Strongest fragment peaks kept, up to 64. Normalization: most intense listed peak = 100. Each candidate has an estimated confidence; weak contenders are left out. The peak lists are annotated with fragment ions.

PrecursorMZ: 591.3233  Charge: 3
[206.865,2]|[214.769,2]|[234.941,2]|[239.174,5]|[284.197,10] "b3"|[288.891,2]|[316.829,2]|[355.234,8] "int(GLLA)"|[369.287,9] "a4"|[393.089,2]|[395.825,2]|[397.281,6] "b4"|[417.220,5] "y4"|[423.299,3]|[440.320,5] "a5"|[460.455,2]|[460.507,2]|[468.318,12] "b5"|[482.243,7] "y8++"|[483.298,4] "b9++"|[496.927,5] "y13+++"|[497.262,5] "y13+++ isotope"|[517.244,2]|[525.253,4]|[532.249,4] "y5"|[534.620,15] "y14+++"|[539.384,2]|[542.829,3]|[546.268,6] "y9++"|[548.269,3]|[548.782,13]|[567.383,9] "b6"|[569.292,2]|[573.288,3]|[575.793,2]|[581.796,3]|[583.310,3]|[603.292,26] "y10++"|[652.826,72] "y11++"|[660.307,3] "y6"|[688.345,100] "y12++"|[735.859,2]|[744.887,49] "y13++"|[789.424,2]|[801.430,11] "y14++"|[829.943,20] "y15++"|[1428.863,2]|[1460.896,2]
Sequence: LGLLAVNQRFQDNGRA [confident, 99%]
Monoisotopic mass: 1770.9489 Da
Precursor error: -0.5 ppm
Intensity explained: 83%
Bonds covered: 12 of 15
Source protein: Myeloperoxidase (MPO, P05164)
Protein's organism: Homo sapiens
Observed mass: 1770.948 Da
Residues the ladder does not order: N13-A16

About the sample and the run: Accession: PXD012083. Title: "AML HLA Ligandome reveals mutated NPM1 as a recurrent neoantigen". The sample was taken from Homo sapiens. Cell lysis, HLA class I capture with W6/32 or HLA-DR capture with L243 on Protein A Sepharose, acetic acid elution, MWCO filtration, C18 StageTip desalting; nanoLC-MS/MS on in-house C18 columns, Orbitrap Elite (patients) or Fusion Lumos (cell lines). Recorded for this sample: material: peripheral blood mononuclear cells; clinical group: acute myeloid leukemia; extract: HLA-bound peptides (immunoprecipitation). These peptides were analyzed without prior protease digestion. Fragmentation technique: CID.